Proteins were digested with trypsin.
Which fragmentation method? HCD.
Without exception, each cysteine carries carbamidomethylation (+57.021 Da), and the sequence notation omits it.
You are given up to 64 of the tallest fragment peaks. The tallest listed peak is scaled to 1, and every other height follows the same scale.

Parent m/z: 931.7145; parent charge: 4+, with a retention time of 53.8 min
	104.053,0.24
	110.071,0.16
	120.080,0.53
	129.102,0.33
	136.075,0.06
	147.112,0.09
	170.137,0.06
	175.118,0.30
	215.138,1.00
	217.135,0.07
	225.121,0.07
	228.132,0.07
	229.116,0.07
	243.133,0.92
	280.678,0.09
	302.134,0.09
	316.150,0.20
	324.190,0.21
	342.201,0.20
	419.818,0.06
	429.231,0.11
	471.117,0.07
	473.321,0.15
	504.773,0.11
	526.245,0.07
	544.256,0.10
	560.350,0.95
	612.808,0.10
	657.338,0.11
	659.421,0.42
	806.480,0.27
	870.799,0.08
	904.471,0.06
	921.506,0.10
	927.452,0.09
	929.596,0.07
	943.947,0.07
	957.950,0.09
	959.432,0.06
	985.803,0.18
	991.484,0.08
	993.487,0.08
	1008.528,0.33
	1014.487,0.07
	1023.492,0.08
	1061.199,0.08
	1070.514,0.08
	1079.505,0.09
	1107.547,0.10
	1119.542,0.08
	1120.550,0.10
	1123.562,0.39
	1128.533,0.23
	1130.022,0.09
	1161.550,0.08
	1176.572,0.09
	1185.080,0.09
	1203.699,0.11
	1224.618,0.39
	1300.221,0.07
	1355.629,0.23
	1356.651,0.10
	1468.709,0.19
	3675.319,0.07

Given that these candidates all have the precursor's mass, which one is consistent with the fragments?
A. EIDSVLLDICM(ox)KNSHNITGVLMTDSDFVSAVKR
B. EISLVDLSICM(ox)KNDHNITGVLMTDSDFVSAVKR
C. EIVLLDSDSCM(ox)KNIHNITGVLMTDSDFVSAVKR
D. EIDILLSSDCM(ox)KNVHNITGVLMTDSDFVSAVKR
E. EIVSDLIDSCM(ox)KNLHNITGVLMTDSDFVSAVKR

Choice E, EIVSDLIDSCM(ox)KNLHNITGVLMTDSDFVSAVKR. Matched ions (b and y): 17 for A, 16 for B, 17 for C, 15 for D and 19 for E.

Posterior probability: 0.95
Labelled peaks: 104.053 = immonium M | 110.071 = immonium H | 120.080 = immonium F | 175.118 = y1 | 215.138 = a2 | 225.121 = b2-H2O | 228.132 = int(NL) | 229.116 = int(DL) | 243.133 = b2 | 280.678 = y5++ | 302.134 = int(VSD) | 316.150 = int(SDL) | 324.190 = b3-H2O | 342.201 = b3 | 429.231 = b4 | 473.321 = y4 | 504.773 = y9++ | 526.245 = b5-H2O | 544.256 = b5 | 560.350 = y5 | 612.808 = y11++ | 657.338 = b6 | 659.421 = y6 | 806.480 = y7 | 904.471 = y8-NH3 | 921.506 = y8 | 927.452 = precursor-NH3++++ | 991.484 = b17-NH3++ | 1008.528 = y9 | 1070.514 = b19-NH3++ | 1119.542 = b20-H2O++ | 1123.562 = y10 | 1128.533 = b20++ | 1176.572 = b21-NH3++ | 1185.080 = b21++ | 1224.618 = y11 | 1355.629 = y12 | 1468.709 = y26-H2O++